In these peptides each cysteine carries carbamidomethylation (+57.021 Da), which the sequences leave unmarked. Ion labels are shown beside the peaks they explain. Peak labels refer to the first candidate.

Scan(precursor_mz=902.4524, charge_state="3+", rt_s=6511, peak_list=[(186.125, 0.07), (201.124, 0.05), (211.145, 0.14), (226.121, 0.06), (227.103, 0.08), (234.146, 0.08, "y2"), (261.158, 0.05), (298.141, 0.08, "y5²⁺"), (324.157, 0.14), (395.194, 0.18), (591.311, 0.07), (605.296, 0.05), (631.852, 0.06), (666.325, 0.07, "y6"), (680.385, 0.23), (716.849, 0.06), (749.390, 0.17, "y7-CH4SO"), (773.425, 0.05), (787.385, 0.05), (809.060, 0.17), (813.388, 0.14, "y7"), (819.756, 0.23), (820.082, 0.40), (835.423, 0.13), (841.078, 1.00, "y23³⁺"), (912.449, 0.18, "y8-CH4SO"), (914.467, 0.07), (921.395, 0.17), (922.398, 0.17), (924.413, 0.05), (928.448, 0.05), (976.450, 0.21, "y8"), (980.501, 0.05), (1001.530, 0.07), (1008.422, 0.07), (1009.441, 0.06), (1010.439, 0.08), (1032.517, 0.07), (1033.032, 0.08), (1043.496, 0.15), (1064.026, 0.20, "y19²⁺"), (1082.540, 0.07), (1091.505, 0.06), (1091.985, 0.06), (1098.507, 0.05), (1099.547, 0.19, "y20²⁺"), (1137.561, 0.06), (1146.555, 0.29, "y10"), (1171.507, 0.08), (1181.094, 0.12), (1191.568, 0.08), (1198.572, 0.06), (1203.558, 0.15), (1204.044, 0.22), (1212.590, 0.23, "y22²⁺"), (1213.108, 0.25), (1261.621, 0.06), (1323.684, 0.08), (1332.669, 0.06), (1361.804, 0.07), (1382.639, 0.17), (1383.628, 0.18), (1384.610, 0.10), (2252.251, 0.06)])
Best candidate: IAPPEAPVTGYMFGKGIYFADM(ox)VSK (prob. 90%)
Monoisotopic mass: 2704.3281 Da; Precursor error: +2.7 ppm; Explained intensity: 34%; Backbone bonds with an ion: 10 of 24; Protein match: Poly [ADP-ribose] polymerase 1 (PARP1, P09874); Position in protein: 879-903; Order taken from the database: I1-A2, P4-E5, P7-K15, G16-I17, D21-V23, S24-K25

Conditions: The sample comes from Homo sapiens. Sample conditions: treatment: SP1 motif DNA; method: label-free; reduction/alkylation: TCEP and MMTS. The proteins underwent trypsin digestion. Ion dissociation was performed by HCD.